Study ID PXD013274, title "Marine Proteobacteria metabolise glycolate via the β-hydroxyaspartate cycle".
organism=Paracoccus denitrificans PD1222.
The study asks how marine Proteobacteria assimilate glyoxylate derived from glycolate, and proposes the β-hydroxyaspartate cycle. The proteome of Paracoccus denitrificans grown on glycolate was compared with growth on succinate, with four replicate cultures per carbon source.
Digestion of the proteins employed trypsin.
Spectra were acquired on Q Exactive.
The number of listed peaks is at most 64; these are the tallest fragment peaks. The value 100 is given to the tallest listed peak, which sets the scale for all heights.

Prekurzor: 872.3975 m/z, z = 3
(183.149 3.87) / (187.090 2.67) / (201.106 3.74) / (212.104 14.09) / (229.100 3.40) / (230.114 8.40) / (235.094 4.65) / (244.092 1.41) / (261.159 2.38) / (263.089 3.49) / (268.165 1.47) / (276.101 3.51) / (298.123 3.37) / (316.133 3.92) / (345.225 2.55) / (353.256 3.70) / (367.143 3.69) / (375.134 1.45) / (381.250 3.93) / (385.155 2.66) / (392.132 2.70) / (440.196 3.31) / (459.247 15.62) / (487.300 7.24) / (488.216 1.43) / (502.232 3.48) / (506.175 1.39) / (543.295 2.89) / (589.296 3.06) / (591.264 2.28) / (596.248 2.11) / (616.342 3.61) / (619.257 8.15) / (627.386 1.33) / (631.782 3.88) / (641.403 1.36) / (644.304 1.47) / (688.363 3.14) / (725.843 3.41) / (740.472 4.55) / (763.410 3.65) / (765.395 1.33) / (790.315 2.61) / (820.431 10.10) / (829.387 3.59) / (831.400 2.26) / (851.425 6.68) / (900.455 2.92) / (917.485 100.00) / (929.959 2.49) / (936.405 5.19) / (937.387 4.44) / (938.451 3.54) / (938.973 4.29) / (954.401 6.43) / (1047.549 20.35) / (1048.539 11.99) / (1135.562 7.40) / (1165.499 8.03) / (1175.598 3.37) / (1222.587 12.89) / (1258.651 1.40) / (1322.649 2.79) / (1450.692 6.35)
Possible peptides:
  MMENLSTFPNPMSSMPGFEALQR, 0.99
Modifications: none | Chemical formula: C112H175N29O35S4 | Mass error: +0.7 ppm | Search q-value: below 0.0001 | Protein match: Polyhydroxyalkonate synthesis repressor, PhaR (Pden_0960, A1B0M7) | Residues: 113-135 | Taxon: Paracoccus denitrificans | Order taken from the database: S6-F8, P9-N10, P11-M12, A20-R23
Peak labels:
201.106 → int PM-CO
212.104 → int PN
229.100 → int PM
235.094 → a2+
244.092 → int EN
263.089 → b2+
298.123 → int PMS-H2O
316.133 → int PMS
375.134 → int MEN
392.132 → b3+
440.196 → int PNPM
459.247 → y8++
487.300 → y4+
488.216 → int MENL
502.232 → int PGFEA
506.175 → b4+
591.264 → a5+
616.342 → y5+
619.257 → b5+
725.843 → y13++
763.410 → y6+
790.315 → b7-NH3+
820.431 → y7+
831.400 → y15++
900.455 → y8-NH3+
917.485 → y8+
936.405 → b8-H2O+
937.387 → b8-NH3+
954.401 → b8+
1048.539 → y9+
1135.562 → y10+
1165.499 → b10+
1222.587 → y11+
1450.692 → y13+
Apparently also in the isolation window: LGPILFVPGANTLM[Oxidation]QPVYVEDVAR (3+), giving b3+ 268.165, y3+ 345.225, b4+ 381.250, y5+ 589.296, b6+ 641.403, y6+ 688.363, b7+ 740.472, y7+ 851.425, y9+ 1047.549, y11+ 1322.649